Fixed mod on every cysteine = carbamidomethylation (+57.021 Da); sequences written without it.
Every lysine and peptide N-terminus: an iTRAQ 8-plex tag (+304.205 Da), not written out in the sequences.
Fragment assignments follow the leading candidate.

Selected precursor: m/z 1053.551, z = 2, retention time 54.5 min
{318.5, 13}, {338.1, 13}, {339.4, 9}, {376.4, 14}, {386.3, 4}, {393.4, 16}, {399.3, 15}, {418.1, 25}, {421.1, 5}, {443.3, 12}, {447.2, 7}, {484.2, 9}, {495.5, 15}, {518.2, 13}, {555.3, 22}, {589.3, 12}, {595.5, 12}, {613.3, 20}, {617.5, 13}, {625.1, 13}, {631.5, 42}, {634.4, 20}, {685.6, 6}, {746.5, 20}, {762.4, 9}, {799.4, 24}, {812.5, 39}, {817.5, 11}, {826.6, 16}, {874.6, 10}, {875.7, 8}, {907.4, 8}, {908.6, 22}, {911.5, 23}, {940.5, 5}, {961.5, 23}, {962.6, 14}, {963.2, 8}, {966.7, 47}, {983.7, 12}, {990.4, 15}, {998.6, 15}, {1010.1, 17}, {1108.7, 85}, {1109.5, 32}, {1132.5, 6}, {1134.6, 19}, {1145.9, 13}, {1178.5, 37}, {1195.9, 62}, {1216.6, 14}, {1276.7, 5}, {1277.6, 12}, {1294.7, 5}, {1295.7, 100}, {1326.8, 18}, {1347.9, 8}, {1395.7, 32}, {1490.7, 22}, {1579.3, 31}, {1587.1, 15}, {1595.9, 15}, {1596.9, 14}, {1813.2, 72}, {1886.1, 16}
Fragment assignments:
| m/z | ion |
|---|---|
| 812.5 | y7 |
| 911.5 | y8 |
| 998.6 | y9 |
| 1216.6 | y11 |
| 634.4 | b3 |
| 762.4 | b4 |
| 961.5 | b6 |
| 1108.7 | b7 |
| 1294.7 | b9 |
| 1395.7 | b10 |
| 1595.9 | b12 |
| 447.2 | y8-H2O++ |
| 1178.5 | b8-NH3 |
| 1276.7 | b9-H2O |
| 962.6 | b6 isotope |
| 1109.5 | b7 isotope |
| 1596.9 | b12 isotope |
What it could be:
1) SELQQAFSVTSLTDLY [99%]
Mods: only the fixed ones
Formula: C87[13C]7H148N21[15N]O32
Monoisotopic mass: 2105.0835 Da
Backbone bonds with an ion: 9 of 15
Precursor neutral mass: 2105.087 Da
Order taken from the database: S1-L3, S11-L12, T13-Y16

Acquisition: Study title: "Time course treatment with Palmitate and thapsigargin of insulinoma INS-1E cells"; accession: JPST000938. The sample derives from Rattus rattus. Experimental condition: material: INS-1E insulinoma cells; strain: INS-1E. Proteolysis was carried out with trypsin. The spectra come from LTQ Orbitrap Velos, and fragmentation was by CID. Fragment m/z values are accurate only to about 0.5.